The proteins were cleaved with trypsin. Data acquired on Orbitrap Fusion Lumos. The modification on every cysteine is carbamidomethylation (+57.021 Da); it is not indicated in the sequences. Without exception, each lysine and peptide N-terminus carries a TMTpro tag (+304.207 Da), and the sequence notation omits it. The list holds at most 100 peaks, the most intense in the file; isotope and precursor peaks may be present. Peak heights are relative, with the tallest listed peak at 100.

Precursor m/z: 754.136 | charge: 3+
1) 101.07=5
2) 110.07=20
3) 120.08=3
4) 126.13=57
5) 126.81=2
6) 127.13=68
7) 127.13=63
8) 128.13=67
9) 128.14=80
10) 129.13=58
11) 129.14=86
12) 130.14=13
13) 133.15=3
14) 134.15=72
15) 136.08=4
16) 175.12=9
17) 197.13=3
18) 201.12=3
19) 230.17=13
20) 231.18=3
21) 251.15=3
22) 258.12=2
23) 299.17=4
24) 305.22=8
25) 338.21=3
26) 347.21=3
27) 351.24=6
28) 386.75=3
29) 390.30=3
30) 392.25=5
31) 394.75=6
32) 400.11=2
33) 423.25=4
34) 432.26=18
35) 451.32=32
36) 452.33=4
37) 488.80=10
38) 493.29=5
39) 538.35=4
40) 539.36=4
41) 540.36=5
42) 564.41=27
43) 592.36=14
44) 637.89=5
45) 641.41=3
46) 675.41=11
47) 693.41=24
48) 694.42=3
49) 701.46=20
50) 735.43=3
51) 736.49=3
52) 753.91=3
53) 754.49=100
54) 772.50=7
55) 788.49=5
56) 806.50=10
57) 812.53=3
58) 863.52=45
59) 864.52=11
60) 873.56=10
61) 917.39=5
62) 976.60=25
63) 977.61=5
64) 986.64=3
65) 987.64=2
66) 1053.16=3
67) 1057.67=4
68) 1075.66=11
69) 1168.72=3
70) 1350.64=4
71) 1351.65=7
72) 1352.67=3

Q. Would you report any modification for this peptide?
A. No.

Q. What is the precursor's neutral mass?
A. Mass (neutral) 2259.386 Da, computed as (m/z − 1.00728) × 3.

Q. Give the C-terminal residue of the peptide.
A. K = lysine.

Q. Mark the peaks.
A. [(451.32, "y1"), (564.41, "y2"), (701.46, "y3"), (351.24, "y3(2+)"), (772.50, "y4"), (386.75, "y4(2+)"), (873.56, "y5"), (986.64, "y6"), (1057.67, "y7"), (392.25, "b1"), (493.29, "b2"), (592.36, "b3"), (693.41, "b4"), (806.50, "b5"), (863.52, "b6"), (976.60, "b7"), (1075.66, "b8"), (754.49, "y4-H2O"), (1168.72, "y8-NH3"), (675.41, "b4-H2O"), (788.49, "b5-H2O"), (201.12, "int. TV"), (251.15, "int. HL"), (299.17, "int. VQA"), (101.07, "imm(Q)"), (110.07, "imm(H)"), (305.22, "whole tag"), (126.13, "tag reporter"), (127.13, "tag reporter"), (127.13, "tag reporter"), (128.13, "tag reporter"), (128.14, "tag reporter"), (129.13, "tag reporter"), (129.14, "tag reporter"), (130.14, "tag reporter"), (133.15, "tag reporter"), (134.15, "tag reporter"), (694.42, "b4 iso1"), (864.52, "b6 iso1"), (977.61, "b7 iso1"), (987.64, "y6 iso1")]

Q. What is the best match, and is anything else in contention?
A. STVTIGLVQALTAHLK
ID confidence: firm, 99%

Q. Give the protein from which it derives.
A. Monofunctional C1-tetrahydrofolate synthase, mitochondrial (Mthfd1l, Q3V3R1), residues 429 to 444.

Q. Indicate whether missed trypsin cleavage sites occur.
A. None present.

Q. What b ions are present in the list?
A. b1, b2, b3, b4, b5, b6, b7 and b8.

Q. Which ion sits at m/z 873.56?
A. Assignment for m/z 873.56: y5, i.e. the last 5 residues (TAHLK), charge 1+.